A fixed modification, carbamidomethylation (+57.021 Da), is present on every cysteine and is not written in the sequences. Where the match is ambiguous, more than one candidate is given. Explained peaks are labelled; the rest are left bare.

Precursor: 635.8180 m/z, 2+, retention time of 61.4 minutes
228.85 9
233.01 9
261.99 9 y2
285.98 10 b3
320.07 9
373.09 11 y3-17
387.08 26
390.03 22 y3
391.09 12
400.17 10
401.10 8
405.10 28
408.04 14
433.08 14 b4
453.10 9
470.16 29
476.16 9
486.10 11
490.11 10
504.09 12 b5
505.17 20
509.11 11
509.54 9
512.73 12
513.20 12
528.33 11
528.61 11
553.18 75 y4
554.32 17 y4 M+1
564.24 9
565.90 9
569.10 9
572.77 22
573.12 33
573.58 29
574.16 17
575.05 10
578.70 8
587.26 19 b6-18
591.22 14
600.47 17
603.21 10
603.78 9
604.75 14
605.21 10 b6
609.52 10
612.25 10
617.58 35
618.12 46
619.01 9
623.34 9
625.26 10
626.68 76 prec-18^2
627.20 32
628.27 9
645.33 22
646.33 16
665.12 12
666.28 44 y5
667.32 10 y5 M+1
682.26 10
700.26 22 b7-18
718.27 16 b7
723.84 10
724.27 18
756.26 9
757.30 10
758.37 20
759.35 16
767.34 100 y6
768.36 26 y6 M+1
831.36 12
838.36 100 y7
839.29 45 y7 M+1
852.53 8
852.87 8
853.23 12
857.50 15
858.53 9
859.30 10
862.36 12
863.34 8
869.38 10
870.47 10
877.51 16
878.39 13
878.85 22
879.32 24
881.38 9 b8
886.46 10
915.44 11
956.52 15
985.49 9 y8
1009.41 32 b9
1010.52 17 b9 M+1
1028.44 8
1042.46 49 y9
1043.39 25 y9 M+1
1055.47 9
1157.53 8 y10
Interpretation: LDGFATLYQDK 99%
Calculated monoisotopic mass: 1269.6241 Da; Mass error: -2.1 ppm; Intensity explained: 43%; Neutral mass: 1269.621 Da; Residues whose order the peaks leave open: D10-K11

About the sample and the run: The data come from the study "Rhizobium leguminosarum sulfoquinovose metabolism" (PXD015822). Sample organism: Rhizobium cf. leguminosarum. The proteins were cleaved with trypsin. Mass spectrometer LTQ Orbitrap Elite, fragmentation CID. MS2 resolution: low (0.5 m/z tolerance).